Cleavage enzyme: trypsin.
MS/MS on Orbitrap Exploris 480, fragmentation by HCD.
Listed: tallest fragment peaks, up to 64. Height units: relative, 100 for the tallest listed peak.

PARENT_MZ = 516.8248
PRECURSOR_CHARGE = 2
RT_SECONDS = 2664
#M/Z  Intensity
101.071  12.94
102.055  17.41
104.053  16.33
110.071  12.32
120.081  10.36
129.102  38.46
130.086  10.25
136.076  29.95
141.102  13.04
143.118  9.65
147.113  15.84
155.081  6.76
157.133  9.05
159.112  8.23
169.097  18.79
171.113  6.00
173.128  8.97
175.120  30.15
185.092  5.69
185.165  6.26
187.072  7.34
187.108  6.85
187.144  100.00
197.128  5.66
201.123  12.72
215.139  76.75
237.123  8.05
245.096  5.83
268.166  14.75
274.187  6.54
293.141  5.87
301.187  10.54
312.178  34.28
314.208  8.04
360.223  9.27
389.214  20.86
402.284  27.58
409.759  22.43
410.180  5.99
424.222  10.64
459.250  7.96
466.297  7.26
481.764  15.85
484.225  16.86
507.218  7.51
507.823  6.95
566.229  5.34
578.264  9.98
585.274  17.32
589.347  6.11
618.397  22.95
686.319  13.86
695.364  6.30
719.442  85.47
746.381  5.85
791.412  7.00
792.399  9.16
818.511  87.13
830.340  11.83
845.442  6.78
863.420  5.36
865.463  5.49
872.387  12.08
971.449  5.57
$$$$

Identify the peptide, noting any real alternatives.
{"TLVTTLTKR": 0.99}

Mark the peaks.
- 187.14: a2
- 818.51: y7
- 719.44: y6
- 215.14: b2
- 175.12: y1
- 618.40: y5
- 409.76: y7(2+)
- 201.12: int VT
- 301.19: y5-17(2+)
- 360.22: y6(2+)
- 173.13: int VT-28
- 314.21: b3
- 466.30: y8(2+)
- 507.82: p-18(2+)
- 197.13: b2-18
Likely interfering peptide: APM(ox)YVVGETTGDHR [z=3] - b2 169.10, y2 312.18, y4 484.23, b5 578.26, y5 585.27, y6 686.32, y8 872.39, y9 971.45